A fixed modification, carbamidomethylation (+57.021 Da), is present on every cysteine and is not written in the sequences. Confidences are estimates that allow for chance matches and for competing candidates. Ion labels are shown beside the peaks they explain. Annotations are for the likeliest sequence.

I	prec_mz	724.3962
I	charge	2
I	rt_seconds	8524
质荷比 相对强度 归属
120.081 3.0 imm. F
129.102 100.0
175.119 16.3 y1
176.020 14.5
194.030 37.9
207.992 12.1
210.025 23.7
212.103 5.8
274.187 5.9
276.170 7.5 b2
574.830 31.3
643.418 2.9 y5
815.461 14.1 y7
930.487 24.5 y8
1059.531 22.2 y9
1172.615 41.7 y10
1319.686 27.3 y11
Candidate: KFLEDGDEIILR (prob. 0.99)
PTMs: none | Elemental formula: C65H106N16O21 | Theoretical neutral mass: 1446.7718 Da | Precursor error: +4.1 ppm | Share of listed intensity explained: 41% | Bonds covered: 7 of 11 | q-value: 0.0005 | Protein: fumarylacetoacetase (hmgB, Q88E48) | Position in protein: 395-406 | Precursor neutral mass: 1446.778 Da | Order not shown by the fragments: G6-D7, E8-L11

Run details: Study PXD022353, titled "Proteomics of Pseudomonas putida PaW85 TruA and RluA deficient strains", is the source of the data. Sample from Pseudomonas putida KT2440. Protease for the digest: trypsin. The experiment used LTQ Orbitrap XL as its mass spectrometer.